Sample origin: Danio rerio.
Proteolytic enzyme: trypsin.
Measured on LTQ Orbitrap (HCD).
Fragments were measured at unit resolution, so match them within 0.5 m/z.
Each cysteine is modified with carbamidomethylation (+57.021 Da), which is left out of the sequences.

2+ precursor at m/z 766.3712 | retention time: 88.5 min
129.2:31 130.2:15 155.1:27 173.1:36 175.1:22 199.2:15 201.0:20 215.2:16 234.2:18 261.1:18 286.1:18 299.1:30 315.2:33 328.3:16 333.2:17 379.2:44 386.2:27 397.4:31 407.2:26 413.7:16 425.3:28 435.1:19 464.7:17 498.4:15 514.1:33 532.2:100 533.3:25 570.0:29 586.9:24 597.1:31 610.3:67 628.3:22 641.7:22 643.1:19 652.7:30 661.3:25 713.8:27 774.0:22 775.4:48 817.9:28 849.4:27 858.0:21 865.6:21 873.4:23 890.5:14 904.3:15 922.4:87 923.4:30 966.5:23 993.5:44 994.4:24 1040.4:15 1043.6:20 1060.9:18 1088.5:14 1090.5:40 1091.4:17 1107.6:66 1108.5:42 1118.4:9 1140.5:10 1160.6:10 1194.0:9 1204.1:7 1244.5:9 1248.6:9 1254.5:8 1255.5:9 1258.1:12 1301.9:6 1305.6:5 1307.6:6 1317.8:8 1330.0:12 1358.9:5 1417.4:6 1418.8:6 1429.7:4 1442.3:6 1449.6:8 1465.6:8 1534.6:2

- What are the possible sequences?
  [Gln->pyro-Glu]-QISINAFNEPNSSK
Confidence: almost certain

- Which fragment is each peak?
  234.2 = y_2; 435.1 = y_4; 532.2 = y_5; 661.3 = y_6; 775.4 = y_7; 922.4 = y_8; 993.5 = y_9; 1107.6 = y_10; 1307.6 = y_12; 425.3 = b_4; 610.3 = b_6; 129.2 = y_1-H2O; 1090.5 = y_10-NH3; 407.2 = b_4-H2O; 533.3 = y_5 iso1; 923.4 = y_8 iso1; 994.4 = y_9 iso1; 1091.4 = y_10-NH3 iso1; 1108.5 = y_10 iso1

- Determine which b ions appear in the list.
  b4 and b6.